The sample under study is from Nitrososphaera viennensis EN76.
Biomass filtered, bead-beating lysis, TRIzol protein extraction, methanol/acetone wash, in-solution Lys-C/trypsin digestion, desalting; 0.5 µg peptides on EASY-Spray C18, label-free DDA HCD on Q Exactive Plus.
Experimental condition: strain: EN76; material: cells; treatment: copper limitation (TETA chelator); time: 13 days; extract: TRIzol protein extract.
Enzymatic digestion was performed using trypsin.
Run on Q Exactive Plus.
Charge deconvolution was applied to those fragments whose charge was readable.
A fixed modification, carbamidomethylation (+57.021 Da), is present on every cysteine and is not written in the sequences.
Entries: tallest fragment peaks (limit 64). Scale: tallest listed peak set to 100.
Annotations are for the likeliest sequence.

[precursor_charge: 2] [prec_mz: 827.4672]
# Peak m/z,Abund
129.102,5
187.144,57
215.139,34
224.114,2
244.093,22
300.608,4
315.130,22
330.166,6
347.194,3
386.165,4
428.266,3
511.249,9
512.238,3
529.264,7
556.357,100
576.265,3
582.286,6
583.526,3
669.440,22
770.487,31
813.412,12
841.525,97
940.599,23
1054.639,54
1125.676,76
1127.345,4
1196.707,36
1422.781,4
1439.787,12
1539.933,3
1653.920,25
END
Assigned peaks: 556.36 is y5, 841.53 is y8, 1125.68 is y11, 187.14 is a2, 1054.64 is y10, 1196.71 is y12, 215.14 is b2, 770.49 is y7, 1653.92 is parent, 940.60 is y9, 244.09 is int. DQ, 669.44 is y6, 315.13 is int. DQA, 1439.79 is y14, 813.41 is b8, 511.25 is b5-H2O, 529.26 is b5, 330.17 is b3, 582.29 is b6-H2O, 129.10 is y1-H2O, 1422.78 is y14-NH3, 386.17 is int. DQAA, 512.24 is b5-NH3
Potential peptides:
1. TIDQAANVATLPGVRK: firm
PTMs: none; Molecular formula: C71H124N22O23; Theoretical neutral mass: 1652.9210 Da; Error: -0.7 ppm; Bond coverage: 10 of 15; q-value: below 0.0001; From protein: tRNA-splicing ligase RtcB (rtcB, A0A060HJR9); Protein positions: 51-66; Organism: Nitrososphaera viennensis